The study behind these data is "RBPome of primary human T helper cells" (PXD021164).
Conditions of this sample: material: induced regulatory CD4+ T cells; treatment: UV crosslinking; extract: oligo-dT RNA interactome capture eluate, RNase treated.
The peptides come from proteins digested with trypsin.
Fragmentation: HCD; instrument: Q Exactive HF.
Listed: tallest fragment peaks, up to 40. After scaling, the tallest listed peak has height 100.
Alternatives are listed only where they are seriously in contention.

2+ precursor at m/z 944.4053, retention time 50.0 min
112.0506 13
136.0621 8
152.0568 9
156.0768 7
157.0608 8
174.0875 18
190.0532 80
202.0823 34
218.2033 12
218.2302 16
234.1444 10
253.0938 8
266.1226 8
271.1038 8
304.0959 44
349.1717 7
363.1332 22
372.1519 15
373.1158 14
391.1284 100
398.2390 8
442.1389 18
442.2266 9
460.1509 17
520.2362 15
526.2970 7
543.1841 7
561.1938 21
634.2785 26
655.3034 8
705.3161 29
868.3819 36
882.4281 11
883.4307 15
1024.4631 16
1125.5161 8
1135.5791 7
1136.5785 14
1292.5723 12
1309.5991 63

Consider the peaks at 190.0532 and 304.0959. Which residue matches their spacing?
The gap comes to 114.0427. The residue that fits is asparagine (N), residue mass 114.0429.

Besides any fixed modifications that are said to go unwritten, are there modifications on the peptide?
Yes, the following: acetylation on the N-terminus and oxidation on M1.

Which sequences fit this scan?
(+42.01)-M(+15.99)NSSTPSTGVYANGNDSK
Est. probability: 99%

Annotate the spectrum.
391.13 is b3, 190.05 is b1, 1309.60 is y13, 304.10 is b2, 868.38 is y8, 202.08 is internal NS, 705.32 is y7, 634.28 is y6, 363.13 is a3, 561.19 is b5-H2O, 174.09 is internal NS-CO, 460.15 is b4-H2O, 1024.46 is y10, 520.24 is y5, 373.12 is b3-H2O, 1292.57 is y13-NH3, 234.14 is y2, 442.23 is internal PSTGV, 655.30 is y13++, 1125.52 is y11, 349.17 is y3

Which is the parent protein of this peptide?
Isoform 2 of Polypyrimidine tract-binding protein 3 (PTBP3, O95758-2), residues 1 to 18; it is shared, with other genes numbering 1.